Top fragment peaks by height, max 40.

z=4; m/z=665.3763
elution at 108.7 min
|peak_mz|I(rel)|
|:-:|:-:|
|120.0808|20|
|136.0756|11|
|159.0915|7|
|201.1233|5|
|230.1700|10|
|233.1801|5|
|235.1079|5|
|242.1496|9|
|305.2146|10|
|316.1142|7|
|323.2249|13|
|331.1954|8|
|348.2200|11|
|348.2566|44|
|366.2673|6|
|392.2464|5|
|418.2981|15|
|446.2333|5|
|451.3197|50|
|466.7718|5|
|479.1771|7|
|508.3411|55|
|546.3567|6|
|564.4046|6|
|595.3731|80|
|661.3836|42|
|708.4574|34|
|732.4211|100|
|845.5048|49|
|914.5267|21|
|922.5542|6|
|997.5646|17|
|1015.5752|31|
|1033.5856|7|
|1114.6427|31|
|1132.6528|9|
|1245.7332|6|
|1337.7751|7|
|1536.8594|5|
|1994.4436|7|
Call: (tmtpro)-IQDALSTVLQYAEDVLSGK(tmtpro)
Probability: 0.99
Modified residues: a TMTpro tag on the N-terminus and a TMTpro tag on K19; Monoisotopic mass: 2657.4773 Da; Error: -0.5 ppm; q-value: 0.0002; Protein: Eukaryotic translation initiation factor 3 subunit F (Eif3f, D4AC36); Residues: 283-301; Order not fixed by the main ion series: S6-T7, Q10-Y11, A12-E13, D14-V15
Annotation: immonium Y 136.0756; int LS 201.1233; int YA 235.1079; int LQ 242.1496; tag ion 305.2146; int AED 316.1142; b1 418.2981; y1 451.3197; int YAED 479.1771; y2 508.3411; b2 546.3567; y3 595.3731; b3 661.3836; y4 708.4574; b4 732.4211; b5 845.5048; b6-18 914.5267; y6 922.5542; b7-18 1015.5752; b7 1033.5856; b8-18 1114.6427; b8 1132.6528; b9 1245.7332; b11 1536.8594

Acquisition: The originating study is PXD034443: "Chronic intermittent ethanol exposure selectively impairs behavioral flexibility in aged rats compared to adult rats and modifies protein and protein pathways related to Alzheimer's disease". The biological material was derived from Rattus norvegicus. The sample: material: hippocampus; time: young adult (8 weeks old at start); tmt mix: ethanol gavage and water gavage rats; fraction: 22. Cleavage enzyme: trypsin. The mass spectrometer used for acquisition was Q Exactive HF.